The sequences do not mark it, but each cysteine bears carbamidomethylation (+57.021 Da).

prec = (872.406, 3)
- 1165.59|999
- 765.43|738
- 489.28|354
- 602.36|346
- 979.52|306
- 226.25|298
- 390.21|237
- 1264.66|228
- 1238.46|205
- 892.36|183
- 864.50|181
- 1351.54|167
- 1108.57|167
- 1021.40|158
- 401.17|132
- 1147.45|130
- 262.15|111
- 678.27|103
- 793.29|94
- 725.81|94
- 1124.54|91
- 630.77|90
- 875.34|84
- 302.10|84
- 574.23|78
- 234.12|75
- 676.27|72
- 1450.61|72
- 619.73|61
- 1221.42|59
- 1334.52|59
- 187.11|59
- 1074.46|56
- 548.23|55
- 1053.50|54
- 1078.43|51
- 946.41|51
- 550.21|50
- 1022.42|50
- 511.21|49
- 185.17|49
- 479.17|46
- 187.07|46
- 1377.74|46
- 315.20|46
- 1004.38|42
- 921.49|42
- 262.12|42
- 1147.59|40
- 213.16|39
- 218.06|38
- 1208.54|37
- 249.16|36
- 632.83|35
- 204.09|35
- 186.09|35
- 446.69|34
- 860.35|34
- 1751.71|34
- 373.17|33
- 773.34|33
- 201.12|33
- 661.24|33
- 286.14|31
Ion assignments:
ion	m/z
int. LV-CO	185.17
int. EG	187.07
int. LV	213.16
int. GC	218.06
a2	234.12
b2	262.12
y2	262.15
int. VEG	286.14
int. GED	302.10
y3	390.21
int. DVEG	401.17
b4	479.17
y4	489.28
b5	550.21
y5	602.36
y11 2+	632.83
b6-NH3	661.24
b6	678.27
y6	765.43
b7	793.29
y7	864.50
b8-NH3	875.34
b8	892.36
y8	979.52
b9-NH3	1004.38
b9	1021.40
b10	1078.43
y9	1108.57
y10-H2O	1147.59
y10	1165.59
b11-NH3	1221.42
b11	1238.46
y11	1264.66
b12-NH3	1334.52
b12	1351.54
y12	1377.74
b13	1450.61
b16	1751.71
Leading candidate: NFGCAQDVEGCLVGEDVYIVQSR
Estimated confidence: almost certain, 99%
Modifications: only the fixed ones | Calculated monoisotopic mass: 2614.1792 Da | Share of listed intensity explained: 77% | Bond coverage: 19 of 22 | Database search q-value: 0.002 | Measured neutral mass: 2614.196 Da | Order not shown by the fragments: N1-F2, G3-C4, S22-R23

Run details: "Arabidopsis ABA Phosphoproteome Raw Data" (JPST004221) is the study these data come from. Organism of origin: Arabidopsis thaliana. Recorded for this sample: strain: Col-0; genotype: wild type; material: shoot; treatment: abscisic acid (ABA); dose: 50 µM; time: 90 min; extract: phosphopeptide enrichment (HAMMOC). The enzyme used for digestion was trypsin. Spectra were acquired by HCD fragmentation; the instrument was Q Exactive.